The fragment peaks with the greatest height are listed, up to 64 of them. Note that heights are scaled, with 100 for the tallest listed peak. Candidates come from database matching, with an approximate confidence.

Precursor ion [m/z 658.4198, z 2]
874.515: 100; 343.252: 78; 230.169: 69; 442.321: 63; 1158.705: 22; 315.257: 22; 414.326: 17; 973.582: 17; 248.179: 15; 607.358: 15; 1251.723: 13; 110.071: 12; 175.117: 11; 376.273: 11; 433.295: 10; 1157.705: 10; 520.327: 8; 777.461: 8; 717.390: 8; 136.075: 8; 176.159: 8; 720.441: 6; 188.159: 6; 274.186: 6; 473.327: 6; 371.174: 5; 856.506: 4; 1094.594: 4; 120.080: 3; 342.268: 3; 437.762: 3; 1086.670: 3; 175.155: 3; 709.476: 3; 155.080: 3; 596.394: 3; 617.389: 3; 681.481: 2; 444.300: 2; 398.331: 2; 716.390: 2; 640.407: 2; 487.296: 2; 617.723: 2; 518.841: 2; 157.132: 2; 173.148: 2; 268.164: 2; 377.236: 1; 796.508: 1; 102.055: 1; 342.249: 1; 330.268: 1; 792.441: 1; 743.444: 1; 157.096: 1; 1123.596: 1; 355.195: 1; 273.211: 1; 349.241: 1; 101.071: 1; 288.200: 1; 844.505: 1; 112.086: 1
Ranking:
#1 (+229.16)-LVPGLSSGK(+229.16) 0.99
Calculated mass: 1314.8277 Da
Mass error: -2.0 ppm
Protein: carbonic anhydrase (NEMVEDRAFT_v1g170763, A7SHS9)
Position in protein: 65-73
Species: Nematostella vectensis
Observed mass: 1314.825 Da
Residues whose order the peaks leave open: none
Fragment assignments: 874.515 = y(7)+; 343.252 = b(1)+; 230.169 = intact tag; 442.321 = b(2)+; 315.257 = a(1)+; 414.326 = a(2)+; 973.582 = y(8)+; 607.358 = y(4)+; 376.273 = y(1)+; 433.295 = y(2)+; 520.327 = y(3)+; 777.461 = y(6)+; 720.441 = y(5)+; 856.506 = y(7)-H2O+; 437.762 = y(7)++; 709.476 = b(5)+; 155.080 = int PG; 596.394 = b(4)+; 681.481 = a(5)+; 487.296 = y(8)++; 268.164 = int PGL; 796.508 = b(6)+; 355.195 = int PGLS

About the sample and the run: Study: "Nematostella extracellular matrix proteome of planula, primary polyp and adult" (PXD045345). Derived from Nematostella vectensis. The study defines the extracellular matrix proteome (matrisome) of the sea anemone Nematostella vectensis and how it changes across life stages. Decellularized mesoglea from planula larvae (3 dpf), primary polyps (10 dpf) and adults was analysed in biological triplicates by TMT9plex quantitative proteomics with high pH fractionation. Sample conditions: material: decellularized mesoglea (extracellular matrix). Proteins were subjected to digestion with trypsin. Analysis was carried out on Q Exactive.